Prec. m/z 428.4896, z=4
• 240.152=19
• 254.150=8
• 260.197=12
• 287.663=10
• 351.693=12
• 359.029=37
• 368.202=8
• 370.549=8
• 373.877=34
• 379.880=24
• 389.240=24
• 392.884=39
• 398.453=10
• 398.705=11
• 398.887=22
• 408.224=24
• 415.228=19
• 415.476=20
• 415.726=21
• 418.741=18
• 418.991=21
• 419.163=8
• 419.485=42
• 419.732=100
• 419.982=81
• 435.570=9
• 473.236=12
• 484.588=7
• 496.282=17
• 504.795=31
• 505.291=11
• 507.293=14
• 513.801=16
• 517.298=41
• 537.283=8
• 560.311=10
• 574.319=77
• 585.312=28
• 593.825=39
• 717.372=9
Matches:
- EKPAVLKDQQGQELK [secure, 99%]
Calculated monoisotopic mass: 1709.9312 Da
From protein: Oxidation resistance protein 1 (Oxr1, Q4KMM3)
Protein positions: 471-485
Protein's organism: Mus musculus
Measured neutral mass: 1709.929 Da
Residues the ladder does not order: E1-V5, L14-K15
Matched peaks: b5-H2O^2+ 254.150 | y2 260.197 | y5^2+ 287.663 | y6^2+ 351.693 | b10^3+ 379.880 | y3 389.240 | b11^3+ 398.887 | b4-H2O 408.224 | y7^2+ 415.726 | y8^2+ 473.236 | b13^3+ 484.588 | b9-H2O^2+ 496.282 | b9^2+ 505.291 | b5-H2O 507.293 | y4 517.298 | y9^2+ 537.283 | b10-H2O^2+ 560.311 | y5 574.319 | y10-NH3^2+ 585.312 | y10^2+ 593.825 | b13-H2O^2+ 717.372

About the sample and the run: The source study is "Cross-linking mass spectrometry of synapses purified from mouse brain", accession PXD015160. Sampled organism(s): Mus musculus. The sample: material: hippocampal synaptosomes; treatment: DSSO cross-linking. Proteins were cut into peptides with trypsin. The instrument was LTQ Orbitrap, and the fragmentation method was CID.